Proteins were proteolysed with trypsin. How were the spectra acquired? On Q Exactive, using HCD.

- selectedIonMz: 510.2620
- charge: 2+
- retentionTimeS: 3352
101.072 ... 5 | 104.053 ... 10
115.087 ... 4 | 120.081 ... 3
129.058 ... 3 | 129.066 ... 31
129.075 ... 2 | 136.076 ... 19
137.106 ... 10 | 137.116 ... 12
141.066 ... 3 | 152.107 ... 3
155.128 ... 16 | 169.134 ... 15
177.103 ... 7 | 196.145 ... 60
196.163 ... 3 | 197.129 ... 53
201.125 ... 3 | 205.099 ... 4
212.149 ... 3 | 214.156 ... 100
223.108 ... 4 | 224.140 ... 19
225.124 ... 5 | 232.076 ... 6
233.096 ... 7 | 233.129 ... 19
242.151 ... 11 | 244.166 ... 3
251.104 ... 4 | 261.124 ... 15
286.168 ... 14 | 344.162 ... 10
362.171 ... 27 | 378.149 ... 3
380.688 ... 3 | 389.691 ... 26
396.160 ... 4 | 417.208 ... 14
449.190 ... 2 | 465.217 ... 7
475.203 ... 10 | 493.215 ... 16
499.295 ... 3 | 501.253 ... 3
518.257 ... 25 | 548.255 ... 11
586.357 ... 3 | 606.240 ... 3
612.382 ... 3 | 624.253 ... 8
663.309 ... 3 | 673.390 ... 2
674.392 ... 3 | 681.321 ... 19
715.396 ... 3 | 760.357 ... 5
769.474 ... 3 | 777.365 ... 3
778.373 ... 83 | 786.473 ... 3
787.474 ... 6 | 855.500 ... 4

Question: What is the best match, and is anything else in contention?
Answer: QIPYTMMK(+8.01)
P(correct): 0.99

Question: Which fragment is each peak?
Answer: 101.072 [a1+], 104.053 [imm M], 136.076 [imm Y], 137.116 [y1-H2O+], 155.128 [y1+], 205.099 [internal-TM-CO], 214.156 [a2+], 224.140 [b2-H2O+], 225.124 [b2-NH3+], 233.096 [internal-TM], 233.129 [internal-PY-CO], 242.151 [b2+], 261.124 [internal-PY], 286.168 [y2+], 344.162 [internal-PYT-H2O], 362.171 [internal-PYT], 378.149 [internal-YTM-H2O], 380.688 [y6-H2O++], 389.691 [y6++], 396.160 [internal-YTM], 417.208 [y3+], 493.215 [internal-PYTM], 501.253 [precursor-H2O++], 518.257 [y4+], 624.253 [internal-PYTMM], 663.309 [y5-H2O+], 681.321 [y5+], 760.357 [y6-H2O+], 778.373 [y6+]

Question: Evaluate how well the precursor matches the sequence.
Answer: Taking 510.2608 as the calculated m/z, the error equals +2.3 ppm.

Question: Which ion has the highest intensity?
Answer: m/z 214.156 corresponds to a2+, i.e. the first 2 residues (QI), charge 1+, minus CO.

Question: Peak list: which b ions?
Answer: b2.

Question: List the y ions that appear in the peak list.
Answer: y1, y2, y3, y4, y5 and y6.